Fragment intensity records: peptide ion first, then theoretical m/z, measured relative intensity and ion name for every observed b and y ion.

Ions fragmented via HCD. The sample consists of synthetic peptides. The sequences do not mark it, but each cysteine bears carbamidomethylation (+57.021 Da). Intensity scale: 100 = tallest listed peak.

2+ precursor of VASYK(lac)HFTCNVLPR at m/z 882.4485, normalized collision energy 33
#1 171.113 ... 21 b2
#2 175.119 ... 29 y1
#3 258.145 ... 25 b3
#4 272.172 ... 45 y2
#5 385.256 ... 16 y3
#6 484.324 ... 8 y4
#7 758.383 ... 40 b6
#8 1006.499 ... 100 b8

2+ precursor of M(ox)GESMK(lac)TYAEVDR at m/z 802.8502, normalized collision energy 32
#1 175.119 ... 40 y1
#2 205.064 ... 58 b2
#3 290.146 ... 15 y2
#4 334.107 ... 46 b3
#5 389.214 ... 29 y3
#6 421.139 ... 15 b4
#7 427.206 ... 3 y7++
#8 518.257 ... 25 y4
#9 527.264 ... 2 y8++
#10 552.179 ... 6 b5
#11 589.294 ... 35 y5
#12 592.784 ... 1 y9++
#13 636.300 ... 1 y10++
#14 658.281 ... 2 b11++
#15 752.357 ... 45 y6
#16 853.343 ... 1 b7
#17 853.405 ... 100 y7
#18 1016.406 ... 1 b8
#19 1053.521 ... 55 y8
#20 1087.443 ... 1 b9
#21 1184.562 ... 31 y9
#22 1271.594 ... 58 y10
#23 1400.636 ... 7 y11
#24 1457.658 ... 11 y12

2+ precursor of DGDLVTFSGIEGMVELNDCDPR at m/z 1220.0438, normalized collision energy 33
#1 173.056 ... 4 b2
#2 175.119 ... 13 y1
#3 272.172 ... 100 y2
#4 288.083 ... 24 b3
#5 401.167 ... 9 b4
#6 500.235 ... 2 b5
#7 547.229 ... 4 y4
#8 601.283 ... 1 b6
#9 662.256 ... 8 y5
#10 776.299 ... 3 y6
#11 889.383 ... 3 y7
#12 1018.426 ... 5 y8
#13 1117.494 ... 3 y9
#14 1305.556 ... 4 y11
#15 1434.599 ... 3 y12
#16 1547.683 ... 1 y13
#17 1604.704 ... 1 y14
#18 1691.736 ... 2 y15

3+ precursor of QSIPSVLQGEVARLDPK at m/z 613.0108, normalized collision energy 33
#1 147.113 ... 56 y1
#2 216.098 ... 3 b2
#3 244.166 ... 6 y2
#4 329.182 ... 8 b3
#5 426.235 ... 51 b4
#6 492.777 ... 12 y9++
#7 556.807 ... 24 y10++
#8 612.335 ... 15 b6
#9 706.399 ... 13 y13++
#10 725.419 ... 55 b7
#11 853.478 ... 14 b8
#12 910.499 ... 100 b9
#13 927.526 ... 9 y8
#14 984.547 ... 10 y9
#15 1112.606 ... 25 y10

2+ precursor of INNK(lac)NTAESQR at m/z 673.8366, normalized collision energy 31
#1 175.119 ... 40 y1
#2 228.134 ... 50 b2
#3 303.178 ... 13 y2
#4 342.177 ... 15 b3
#5 390.210 ... 48 y3
#6 479.235 ... 1 b8++
#7 503.252 ... 3 y8++
#8 519.252 ... 31 y4
#9 542.293 ... 18 b4
#10 560.273 ... 14 y9++
#11 590.289 ... 40 y5
#12 617.295 ... 8 y10++
#13 656.336 ... 71 b5
#14 691.337 ... 52 y6
#15 757.384 ... 2 b6
#16 805.380 ... 100 y7
#17 828.421 ... 2 b7
#18 1005.496 ... 35 y8
#19 1119.539 ... 48 y9
#20 1233.582 ... 9 y10

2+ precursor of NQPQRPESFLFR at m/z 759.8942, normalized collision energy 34
#1 175.119 ... 100 y1
#2 243.109 ... 29 b2
#3 322.187 ... 9 y2
#4 448.237 ... 4 y7++
#5 599.304 ... 4 b10++
#6 624.321 ... 15 b5
#7 638.844 ... 26 y10++
#8 669.372 ... 26 y5
#9 702.873 ... 6 y11++
#10 850.417 ... 19 b7
#11 895.467 ... 59 y7
#12 937.449 ... 5 b8
#13 1084.517 ... 15 b9
#14 1197.601 ... 22 b10
#15 1344.670 ... 23 b11

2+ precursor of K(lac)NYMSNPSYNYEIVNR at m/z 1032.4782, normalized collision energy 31
#1 175.119 ... 29 y1
#2 289.162 ... 13 y2
#3 315.166 ... 100 b2
#4 388.230 ... 18 y3
#5 478.230 ... 93 b3
#6 501.314 ... 16 y4
#7 579.283 ... 5 y9++
#8 609.270 ... 5 b4
#9 630.357 ... 14 y5
#10 696.302 ... 5 b5
#11 810.345 ... 2 b6
#12 875.399 ... 21 y14++
#13 907.463 ... 26 y7
#14 994.430 ... 2 b8
#15 1070.526 ... 9 y8
#16 1157.559 ... 3 y9
#17 1254.611 ... 82 y10
#18 1368.654 ... 14 y11
#19 1434.599 ... 4 b11
#20 1455.686 ... 35 y12
#21 1749.790 ... 8 y14

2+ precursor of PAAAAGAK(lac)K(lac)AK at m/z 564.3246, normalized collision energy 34
#1 147.113 ... 7 y1
#2 169.097 ... 95 b2
#3 218.150 ... 8 y2
#4 240.134 ... 81 b3
#5 311.171 ... 43 b4
#6 382.208 ... 13 b5
#7 409.243 ... 5 y7++
#8 418.266 ... 28 y3
#9 439.230 ... 2 b6
#10 510.267 ... 3 b7
#11 618.382 ... 19 y4
#12 689.419 ... 11 y5
#13 710.383 ... 4 b8
#14 746.441 ... 81 y6
#15 817.478 ... 83 y7
#16 888.515 ... 63 y8
#17 910.499 ... 2 b9
#18 959.552 ... 100 y9
#19 1030.589 ... 55 y10